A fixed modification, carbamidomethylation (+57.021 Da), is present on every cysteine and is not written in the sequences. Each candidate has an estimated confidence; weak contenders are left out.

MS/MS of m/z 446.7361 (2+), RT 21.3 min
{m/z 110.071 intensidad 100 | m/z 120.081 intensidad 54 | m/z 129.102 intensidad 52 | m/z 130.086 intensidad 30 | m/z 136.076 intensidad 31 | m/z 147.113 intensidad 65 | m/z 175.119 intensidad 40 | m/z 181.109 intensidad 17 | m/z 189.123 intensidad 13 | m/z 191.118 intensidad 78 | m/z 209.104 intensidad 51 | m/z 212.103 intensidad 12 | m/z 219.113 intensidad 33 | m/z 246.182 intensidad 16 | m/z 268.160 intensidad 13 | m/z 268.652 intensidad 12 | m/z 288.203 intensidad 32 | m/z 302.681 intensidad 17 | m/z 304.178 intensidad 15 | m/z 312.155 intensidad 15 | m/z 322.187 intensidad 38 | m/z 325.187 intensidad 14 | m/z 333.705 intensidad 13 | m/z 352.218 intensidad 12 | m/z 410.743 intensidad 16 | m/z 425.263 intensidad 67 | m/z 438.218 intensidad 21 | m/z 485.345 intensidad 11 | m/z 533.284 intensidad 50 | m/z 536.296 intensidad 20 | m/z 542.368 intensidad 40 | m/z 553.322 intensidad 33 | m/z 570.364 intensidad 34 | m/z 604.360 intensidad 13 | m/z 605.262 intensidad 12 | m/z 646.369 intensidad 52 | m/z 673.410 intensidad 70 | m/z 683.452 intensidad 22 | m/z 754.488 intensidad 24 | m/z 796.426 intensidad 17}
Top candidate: (pyro)-QDIQHLR
Reliability: confident, 99%
Mods: cyclisation to pyroglutamate on the N-terminus | Monoisotopic mass: 891.4563 Da | Matched intensity: 30% | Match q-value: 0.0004 | Protein: Sarcolemmal membrane-associated protein (Slmap, Q3URD3) | Species: Mus musculus | Neutral mass: 891.458 Da | Order taken from the database: Q1-D2
Peak assignments:
{m/z 110.071 intensidad 100 imm(H) | m/z 120.081 intensidad 54 none | m/z 129.102 intensidad 52 none | m/z 130.086 intensidad 30 none | m/z 136.076 intensidad 31 none | m/z 147.113 intensidad 65 none | m/z 175.119 intensidad 40 y1 | m/z 181.109 intensidad 17 none | m/z 189.123 intensidad 13 none | m/z 191.118 intensidad 78 none | m/z 209.104 intensidad 51 none | m/z 212.103 intensidad 12 none | m/z 219.113 intensidad 33 none | m/z 246.182 intensidad 16 none | m/z 268.160 intensidad 13 none | m/z 268.652 intensidad 12 y4-NH3++ | m/z 288.203 intensidad 32 y2 | m/z 302.681 intensidad 17 none | m/z 304.178 intensidad 15 none | m/z 312.155 intensidad 15 a3 | m/z 322.187 intensidad 38 none | m/z 325.187 intensidad 14 y5-NH3++ | m/z 333.705 intensidad 13 y5++ | m/z 352.218 intensidad 12 none | m/z 410.743 intensidad 16 none | m/z 425.263 intensidad 67 y3 | m/z 438.218 intensidad 21 precursor-NH3++ | m/z 485.345 intensidad 11 none | m/z 533.284 intensidad 50 none | m/z 536.296 intensidad 20 y4-NH3 | m/z 542.368 intensidad 40 none | m/z 553.322 intensidad 33 y4 | m/z 570.364 intensidad 34 none | m/z 604.360 intensidad 13 none | m/z 605.262 intensidad 12 b5 | m/z 646.369 intensidad 52 none | m/z 673.410 intensidad 70 none | m/z 683.452 intensidad 22 none | m/z 754.488 intensidad 24 none | m/z 796.426 intensidad 17 none}
Likely interfering peptide: HAIPNLVK, charge 2, m/z 446.28; its peaks: y1 = 147.113 | b2 = 209.104 | y2 = 246.182 | b3 = 322.187 | b5 = 533.284 | y5 = 570.364 | b6 = 646.369 | y7 = 754.488

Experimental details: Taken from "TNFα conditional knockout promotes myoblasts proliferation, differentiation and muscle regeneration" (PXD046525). This sample is of Mus musculus origin. Recorded for this sample: material: primary myoblasts; genotype: floxed control (Tnf flox); time: 2 days differentiation; extract: cytoplasmic protein fraction. Proteins were digested with trypsin. Peptides were fragmented with HCD and the spectra were recorded on Orbitrap Exploris 480.